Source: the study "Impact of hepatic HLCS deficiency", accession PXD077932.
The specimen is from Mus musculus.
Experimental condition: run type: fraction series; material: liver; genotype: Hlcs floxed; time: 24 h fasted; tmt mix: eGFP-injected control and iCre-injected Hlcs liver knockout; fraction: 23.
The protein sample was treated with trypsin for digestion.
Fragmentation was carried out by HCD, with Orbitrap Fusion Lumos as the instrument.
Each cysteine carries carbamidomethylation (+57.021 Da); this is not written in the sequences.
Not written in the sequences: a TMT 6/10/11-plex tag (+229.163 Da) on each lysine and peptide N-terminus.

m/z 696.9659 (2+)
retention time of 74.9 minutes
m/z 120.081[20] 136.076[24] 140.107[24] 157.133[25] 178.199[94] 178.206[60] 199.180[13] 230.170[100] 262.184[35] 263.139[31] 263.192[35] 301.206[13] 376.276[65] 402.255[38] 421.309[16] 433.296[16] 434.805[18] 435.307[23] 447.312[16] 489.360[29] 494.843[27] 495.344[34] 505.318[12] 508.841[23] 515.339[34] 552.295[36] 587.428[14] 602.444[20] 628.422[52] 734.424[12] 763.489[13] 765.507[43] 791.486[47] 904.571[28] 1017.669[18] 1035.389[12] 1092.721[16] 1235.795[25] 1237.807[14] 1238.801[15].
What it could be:
  ATLLYLLK | 0.99
Modifications: only the fixed ones; Formula: C62[13C]8H119N11[15N]2O15; Error: +1.1 ppm; Explained intensity: 44%; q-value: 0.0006; Protein: Rho GTPase-activating protein 45 (Arhgap45, Q3TBD2); Species: Mus musculus; Observed mass: 1391.917 Da
Peak identities:
y1 376.276
y2 489.360
y3 602.444
y4 765.507
y7 1092.721
b1 301.206
b2 402.255
b3 515.339
b4 628.422
b5 791.486
b6 904.571
a5 763.489
imm(Y) 136.076
intact tag 230.170